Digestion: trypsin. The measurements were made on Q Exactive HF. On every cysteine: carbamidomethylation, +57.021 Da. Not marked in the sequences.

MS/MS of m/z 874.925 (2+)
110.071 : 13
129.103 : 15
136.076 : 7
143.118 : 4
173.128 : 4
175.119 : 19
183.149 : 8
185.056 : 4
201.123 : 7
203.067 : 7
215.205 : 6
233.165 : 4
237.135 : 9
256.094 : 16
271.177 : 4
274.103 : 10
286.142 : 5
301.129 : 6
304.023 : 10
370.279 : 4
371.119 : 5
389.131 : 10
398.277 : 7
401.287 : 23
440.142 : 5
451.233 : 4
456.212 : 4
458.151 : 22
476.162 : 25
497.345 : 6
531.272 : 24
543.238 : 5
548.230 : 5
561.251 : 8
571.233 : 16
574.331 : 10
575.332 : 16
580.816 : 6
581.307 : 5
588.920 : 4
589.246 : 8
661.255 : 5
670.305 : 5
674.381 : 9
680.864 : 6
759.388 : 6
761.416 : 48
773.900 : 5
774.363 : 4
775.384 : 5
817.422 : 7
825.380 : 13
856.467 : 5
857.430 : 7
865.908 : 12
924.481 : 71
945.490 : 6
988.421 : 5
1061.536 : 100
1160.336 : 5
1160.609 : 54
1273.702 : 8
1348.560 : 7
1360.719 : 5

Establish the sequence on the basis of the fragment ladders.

For the precursor at m/z 874.925 in charge state 2+, the neutral mass is 1747.835 Da.

Here is the y series, read from the C-terminus and starting from water plus a proton (19.018):
y1 175.119: +156.101 = R
y3 401.287: +226.168 = possibly L/I + L/I
y? 674.381: +273.094 = tentatively S + W, order unknown
y? 761.416: +87.035 = S
y? 924.481: +163.065 = Y
y? 1061.536: +137.055 = H
y? 1160.609: +99.073 = V
y? 1273.702: +113.093 = L/I
y? 1360.719: +87.017 = S
MH+ minus the last y ion: 388.12 = a stretch that the mass alone does not identify

b series, N-terminal residue first, counted from a proton (1.007):
b2 203.067: +202.060 = tentatively A + M, or D + S, order unknown
b3 274.103: +71.036 = A
b4 389.131: +115.028 = D
b5 476.162: +87.031 = S
b6 589.246: +113.084 = L/I
b8 825.380: +236.134 = tentatively H + V, order unknown
b? 1348.560: +523.180 = a stretch that the mass alone does not identify
Spacing between the final b ion and MH+ minus water: 382.27 = a stretch that the mass alone does not identify

Result: [202.060]ADSLVHYS[273.094][226.168]R, incomplete where a mass is shown. L is written for L/I.

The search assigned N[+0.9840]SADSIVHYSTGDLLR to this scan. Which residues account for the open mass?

The gap of 202.060 is N[+0.9840]S, calculated 202.059.
The gap of 273.094 is TGD, calculated 273.096.
The gap of 226.168 is LL, calculated 226.168.
The whole peptide comes to 1747.838 Da, against 1747.835 measured.

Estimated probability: 0.99
Assigned peaks:
110.071	immonium H
136.076	immonium Y
173.128	internal-SI-CO
175.119	y1
185.056	b2-H2O
201.123	internal-SI
203.067	b2
237.135	internal-VH
256.094	b3-H2O
271.177	y2-NH3
274.103	b3
286.142	internal-GDL
301.129	internal-HY
371.119	b4-H2O
389.131	b4
401.287	y3
458.151	b5-H2O
476.162	b5
531.272	y9++
561.251	a6
571.233	b6-H2O
589.246	b6
670.305	b7-H2O
674.381	y6
680.864	y12++
761.416	y7
773.900	y14++
817.422	y15++
825.380	b8
924.481	y8
1061.536	y9
1160.609	y10
1273.702	y11
1348.560	b13
1360.719	y12